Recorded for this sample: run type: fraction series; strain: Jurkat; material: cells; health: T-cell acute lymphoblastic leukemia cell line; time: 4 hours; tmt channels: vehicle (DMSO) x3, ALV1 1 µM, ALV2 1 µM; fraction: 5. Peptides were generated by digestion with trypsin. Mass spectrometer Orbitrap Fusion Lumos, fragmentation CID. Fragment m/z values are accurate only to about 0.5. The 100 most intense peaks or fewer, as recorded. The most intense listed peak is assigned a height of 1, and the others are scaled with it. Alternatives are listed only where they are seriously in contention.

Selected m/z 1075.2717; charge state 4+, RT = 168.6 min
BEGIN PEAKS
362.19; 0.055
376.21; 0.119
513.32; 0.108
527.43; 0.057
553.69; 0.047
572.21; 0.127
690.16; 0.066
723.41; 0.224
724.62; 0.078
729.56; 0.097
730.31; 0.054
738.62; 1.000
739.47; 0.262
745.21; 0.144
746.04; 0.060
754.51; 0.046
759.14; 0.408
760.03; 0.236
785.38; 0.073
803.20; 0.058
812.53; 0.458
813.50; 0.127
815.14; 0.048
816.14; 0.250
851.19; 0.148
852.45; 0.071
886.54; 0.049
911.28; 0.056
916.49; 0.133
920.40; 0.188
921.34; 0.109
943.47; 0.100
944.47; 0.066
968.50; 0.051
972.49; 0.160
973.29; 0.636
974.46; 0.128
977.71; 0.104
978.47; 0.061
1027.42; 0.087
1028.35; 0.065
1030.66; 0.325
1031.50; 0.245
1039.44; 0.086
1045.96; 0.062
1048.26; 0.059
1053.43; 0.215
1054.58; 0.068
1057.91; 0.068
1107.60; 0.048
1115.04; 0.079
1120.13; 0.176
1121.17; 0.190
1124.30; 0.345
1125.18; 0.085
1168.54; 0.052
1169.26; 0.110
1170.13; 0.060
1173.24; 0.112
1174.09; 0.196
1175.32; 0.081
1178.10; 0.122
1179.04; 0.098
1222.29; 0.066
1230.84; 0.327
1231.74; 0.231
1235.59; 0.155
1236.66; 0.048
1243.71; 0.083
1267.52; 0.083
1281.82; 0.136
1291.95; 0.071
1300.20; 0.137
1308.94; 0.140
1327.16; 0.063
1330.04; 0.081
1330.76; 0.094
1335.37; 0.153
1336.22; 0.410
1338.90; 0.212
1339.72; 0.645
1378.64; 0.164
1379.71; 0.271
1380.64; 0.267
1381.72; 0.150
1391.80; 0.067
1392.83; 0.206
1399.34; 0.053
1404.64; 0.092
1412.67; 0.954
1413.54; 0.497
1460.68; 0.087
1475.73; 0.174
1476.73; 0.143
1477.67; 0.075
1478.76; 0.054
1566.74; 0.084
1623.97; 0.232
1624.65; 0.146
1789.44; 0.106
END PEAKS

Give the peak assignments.
376.21 -> y1; 513.32 -> y2; 723.41 -> y4; 362.19 -> y4++; 852.45 -> y5; 1053.43 -> y7; 527.43 -> y7++; 1168.54 -> y8; 1378.64 -> y10; 1475.73 -> y11; 738.62 -> y11++; 977.71 -> y15++; 1120.13 -> y18++; 1335.37 -> y22++; 1391.80 -> y23++; 572.21 -> b3; 785.38 -> b5; 943.47 -> b7; 1379.71 -> b10; 759.14 -> b11++; 851.19 -> b13++; 973.29 -> b15++; 1030.66 -> b16++; 1173.24 -> b19++; 1230.84 -> b20++; 1338.90 -> b22++; 1460.68 -> b24++ or y24++; 944.47 -> b7 13C; 1054.58 -> y7 13C; 1380.64 -> b10 13C; 1476.73 -> y11 13C

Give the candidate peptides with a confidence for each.
[TMT6plex]-LNDNVSAYC[Carbamidomethyl]LHIAEDDGEVDTDFPPLDSNEPIHK[TMT6plex] (confidence 99%)

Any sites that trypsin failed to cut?
The peptide contains none.

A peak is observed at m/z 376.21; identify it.
That peak, m/z 376.21, is y1: the last residue (K), charge 1+.